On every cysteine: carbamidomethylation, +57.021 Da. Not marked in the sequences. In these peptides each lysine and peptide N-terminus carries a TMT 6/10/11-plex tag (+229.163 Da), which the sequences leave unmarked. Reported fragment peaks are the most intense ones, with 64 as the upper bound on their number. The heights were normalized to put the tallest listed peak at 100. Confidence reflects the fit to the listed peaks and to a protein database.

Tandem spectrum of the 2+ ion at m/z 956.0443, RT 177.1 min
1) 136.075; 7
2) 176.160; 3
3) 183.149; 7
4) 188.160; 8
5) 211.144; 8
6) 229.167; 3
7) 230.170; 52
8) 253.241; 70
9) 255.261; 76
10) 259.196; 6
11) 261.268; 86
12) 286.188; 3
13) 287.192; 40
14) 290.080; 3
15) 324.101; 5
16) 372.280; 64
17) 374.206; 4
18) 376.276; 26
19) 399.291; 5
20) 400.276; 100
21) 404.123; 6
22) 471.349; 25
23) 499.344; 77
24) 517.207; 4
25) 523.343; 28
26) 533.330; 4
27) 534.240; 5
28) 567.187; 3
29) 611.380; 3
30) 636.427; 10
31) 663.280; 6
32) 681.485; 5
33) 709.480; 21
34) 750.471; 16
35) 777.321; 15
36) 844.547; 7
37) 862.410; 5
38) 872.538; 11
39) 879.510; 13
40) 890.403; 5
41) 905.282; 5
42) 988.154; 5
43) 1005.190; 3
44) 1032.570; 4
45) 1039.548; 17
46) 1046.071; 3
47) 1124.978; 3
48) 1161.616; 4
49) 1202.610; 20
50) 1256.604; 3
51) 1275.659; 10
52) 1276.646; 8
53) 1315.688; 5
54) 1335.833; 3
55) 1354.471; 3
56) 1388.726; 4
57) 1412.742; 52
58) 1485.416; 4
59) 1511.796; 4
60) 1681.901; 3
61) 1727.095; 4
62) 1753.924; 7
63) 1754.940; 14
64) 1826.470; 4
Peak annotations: 136.075 -> imm(Y) | 183.149 -> int. PL-CO | 211.144 -> int. PL | 230.170 -> cleaved tag | 259.196 -> a(1) | 287.192 -> b(1) | 290.080 -> int. CE | 324.101 -> int. YC | 372.280 -> a(2) | 374.206 -> int. PLY | 376.276 -> y(1) | 400.276 -> b(2) | 404.123 -> int. CEN | 471.349 -> a(3) | 499.344 -> b(3) | 517.207 -> int. CENI | 523.343 -> y(2) | 534.240 -> int. PLYC | 567.187 -> int. YCEN | 636.427 -> y(3) | 663.280 -> int. PLYCE | 681.485 -> a(5) | 709.480 -> b(5) | 750.471 -> y(4) | 777.321 -> int. PLYCEN | 844.547 -> a(6) | 872.538 -> b(6) | 879.510 -> y(5) | 1032.570 -> b(7) | 1039.548 -> y(6) | 1161.616 -> b(8) | 1202.610 -> y(7) | 1275.659 -> b(9) | 1315.688 -> y(8) | 1412.742 -> y(9)
Best hit: GIVPLYCENIFK
ID confidence: near certain
Modified residues: only the fixed ones | Intensity explained: 66% | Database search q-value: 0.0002 | Source protein: Kinesin-like protein 6 (MGAL_10B076304, A0A8B6FW02) | Residues: 100-111

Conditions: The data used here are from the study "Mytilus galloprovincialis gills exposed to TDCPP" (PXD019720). The specimen is from Mytilus galloprovincialis. The sample: run type: fraction series; material: gills; mixed conditions: control, solvent control (acetone) and TDCPP 10 µg/L at 7 and 28 days; extract: high pH reversed-phase peptide fraction; fraction: fraction 7. Cleaved with trypsin. The instrument was LTQ Orbitrap Elite.